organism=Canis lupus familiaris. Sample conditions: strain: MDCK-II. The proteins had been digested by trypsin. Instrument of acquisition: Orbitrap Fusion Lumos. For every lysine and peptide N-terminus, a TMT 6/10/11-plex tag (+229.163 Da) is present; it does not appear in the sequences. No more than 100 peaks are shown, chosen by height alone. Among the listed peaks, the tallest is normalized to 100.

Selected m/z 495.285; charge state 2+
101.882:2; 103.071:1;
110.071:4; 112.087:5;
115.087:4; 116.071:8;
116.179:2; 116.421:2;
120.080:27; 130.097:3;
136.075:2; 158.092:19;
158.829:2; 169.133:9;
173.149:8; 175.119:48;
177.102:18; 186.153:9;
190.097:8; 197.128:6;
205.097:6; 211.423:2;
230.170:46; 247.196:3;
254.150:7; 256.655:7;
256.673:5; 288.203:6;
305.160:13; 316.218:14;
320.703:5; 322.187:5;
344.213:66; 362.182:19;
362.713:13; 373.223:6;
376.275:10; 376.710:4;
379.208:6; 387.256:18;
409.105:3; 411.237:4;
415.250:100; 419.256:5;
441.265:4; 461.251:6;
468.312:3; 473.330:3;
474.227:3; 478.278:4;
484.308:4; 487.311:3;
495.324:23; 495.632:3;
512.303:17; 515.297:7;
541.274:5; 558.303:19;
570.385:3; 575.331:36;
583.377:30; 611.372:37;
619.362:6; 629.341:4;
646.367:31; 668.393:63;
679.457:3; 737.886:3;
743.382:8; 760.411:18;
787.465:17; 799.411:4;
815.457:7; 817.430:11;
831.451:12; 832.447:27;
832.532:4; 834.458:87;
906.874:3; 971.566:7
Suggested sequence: NAPVGFR
Posterior probability: 0.90
PTMs: only the fixed ones
Molecular formula: C42[13C]4H73N12[15N]O11
Theoretical neutral mass: 988.5657 Da
Share of listed intensity explained: 65%
Backbone bonds with an ion: 6 of 6
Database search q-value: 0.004
Precursor neutral mass: 988.555 Da
Ions assigned: 175.119 = y1, 322.187 = y2, 379.208 = y3, 478.278 = y4, 575.331 = y5, 646.367 = y6, 344.213 = b1, 415.250 = b2, 512.303 = b3, 611.372 = b4, 668.393 = b5, 815.457 = b6, 158.092 = y1-17, 305.160 = y2-17, 362.182 = y3-17, 461.251 = y4-17, 558.303 = y5-17, 629.341 = y6-17, 316.218 = a1, 387.256 = a2, 484.308 = a3, 583.377 = a4, 787.465 = a6, 169.133 = internal PV-28, 177.102 = internal GF-28, 197.128 = internal PV, 205.097 = internal GF, 254.150 = internal PVG, 112.087 = imm R-17, 120.080 = imm F, 230.170 = whole tag